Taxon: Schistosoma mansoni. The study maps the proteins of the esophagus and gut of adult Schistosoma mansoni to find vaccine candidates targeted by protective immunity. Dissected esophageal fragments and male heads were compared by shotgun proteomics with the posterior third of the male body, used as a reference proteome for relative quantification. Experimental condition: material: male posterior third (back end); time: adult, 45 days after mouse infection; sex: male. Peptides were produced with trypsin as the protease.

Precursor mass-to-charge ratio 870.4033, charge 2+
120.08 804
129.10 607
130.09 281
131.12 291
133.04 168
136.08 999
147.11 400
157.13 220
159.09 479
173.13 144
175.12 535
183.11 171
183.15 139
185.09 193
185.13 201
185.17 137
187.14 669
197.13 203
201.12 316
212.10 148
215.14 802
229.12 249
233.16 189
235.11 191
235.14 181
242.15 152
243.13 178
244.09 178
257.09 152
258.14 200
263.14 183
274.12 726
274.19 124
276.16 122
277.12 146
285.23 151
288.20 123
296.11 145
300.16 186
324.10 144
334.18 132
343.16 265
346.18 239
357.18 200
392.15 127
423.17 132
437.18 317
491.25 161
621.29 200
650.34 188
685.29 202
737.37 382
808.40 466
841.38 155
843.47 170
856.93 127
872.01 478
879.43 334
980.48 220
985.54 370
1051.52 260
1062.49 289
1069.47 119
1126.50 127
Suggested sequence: TIVWNGPMGVFEM[Oxidation]DK
Probability correct: 0.90
Could also be: n/a
Monoisotopic mass: 1738.8059 Da | Backbone bonds with an ion: 6 of 14 | Observed mass: 1738.792 Da | Order not fixed by the main ion series: T1-I2, V3-N5, P7-M8, G9-V10, F11-D14
Assignments: y1 (147.11), y5 (685.29), y7 (841.38), y9 (1069.47), y10 (1126.50), b2 (215.14), y1-H2O (129.10), y1-NH3 (130.09), y3-NH3 (392.15), y5-CH4SO (621.29), y10-CH4SO (1062.49), b2-H2O (197.13), a2 (187.14), immonium F (120.08), immonium W (159.09)